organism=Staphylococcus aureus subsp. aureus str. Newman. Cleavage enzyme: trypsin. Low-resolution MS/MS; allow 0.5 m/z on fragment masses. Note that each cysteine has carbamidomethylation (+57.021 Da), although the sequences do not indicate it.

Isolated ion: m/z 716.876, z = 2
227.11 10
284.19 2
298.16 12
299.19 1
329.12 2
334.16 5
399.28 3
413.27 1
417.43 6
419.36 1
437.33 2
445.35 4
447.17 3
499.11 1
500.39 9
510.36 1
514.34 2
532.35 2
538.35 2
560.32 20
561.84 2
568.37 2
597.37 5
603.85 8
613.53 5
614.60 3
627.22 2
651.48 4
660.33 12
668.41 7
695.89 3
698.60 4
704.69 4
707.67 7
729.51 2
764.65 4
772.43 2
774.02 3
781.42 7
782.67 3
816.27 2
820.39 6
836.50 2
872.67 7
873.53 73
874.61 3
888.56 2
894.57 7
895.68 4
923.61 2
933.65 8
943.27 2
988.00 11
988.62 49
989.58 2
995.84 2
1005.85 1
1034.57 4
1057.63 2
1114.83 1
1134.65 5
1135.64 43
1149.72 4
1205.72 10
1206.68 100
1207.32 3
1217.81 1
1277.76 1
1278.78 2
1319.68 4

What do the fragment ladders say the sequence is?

Taking the precursor at m/z 716.876 with its charge of 2+, we get a neutral mass of 1431.737 Da.

y series (read from the C-terminus; start 19.018, water plus a proton):
y? 399.28: +380.26 = a gap (residues unknown)
y? 500.39: +101.11 = T
y? 613.53: +113.14 = L/I
y? 873.53: +260.00 = a gap, perhaps E + M, or F + L/I, or L/I + M(+15.99), or P + Y
y? 988.62: +115.09 = D
y? 1135.64: +147.02 = F
y? 1206.68: +71.04 = A
y? 1319.68: +113.00 = L/I
What remains between the final y ion and the whole peptide (MH+)? 113.06 = L/I

b ions read from the N-terminal end; the starting point is a proton (1.007):
b2 227.11: +226.10 = a gap, perhaps E + P, or L/I + L/I
b3 298.16: +71.05 = A
b4 445.35: +147.19 = F
b5 560.32: +114.97 = D
b7 820.39: +260.07 = a gap, perhaps E + M, or F + L/I, or L/I + M(+15.99), or P + Y
b8 933.65: +113.26 = L/I
b9 1034.57: +100.92 = T
b10 1149.72: +115.15 = D
b11 1278.78: +129.06 = E
Last b ion to MH+ minus water: 135.95 = a gap (residues unknown)

These steps get as far as LLAFD[260.07 Da]LTDE[135.95 Da], leaving the gaps open. Any L could be I.

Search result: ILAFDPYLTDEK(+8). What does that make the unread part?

The gap of 260.07 is PY, calculated 260.116.
The gap of 135.95 is K(+8), calculated 136.109.
The peptide's calculated mass is 1431.738 Da.

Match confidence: very strong
Identified fragments:
- y10, 1206.68
- y7, 873.53
- y8, 988.62
- y9, 1135.64
- b5, 560.32
- y11^2, 660.33
- b3, 298.16
- b2, 227.11
- y4, 500.39
- y10^2, 603.85
- b8, 933.65
- b7, 820.39
- a4, 417.43
- y5, 613.53
- b4, 445.35
- b10, 1149.72
- b9, 1034.57
- y11, 1319.68
- y3, 399.28
- y7 13C, 874.61
- y5 13C, 614.60
- b11, 1278.78
- y8 13C, 989.58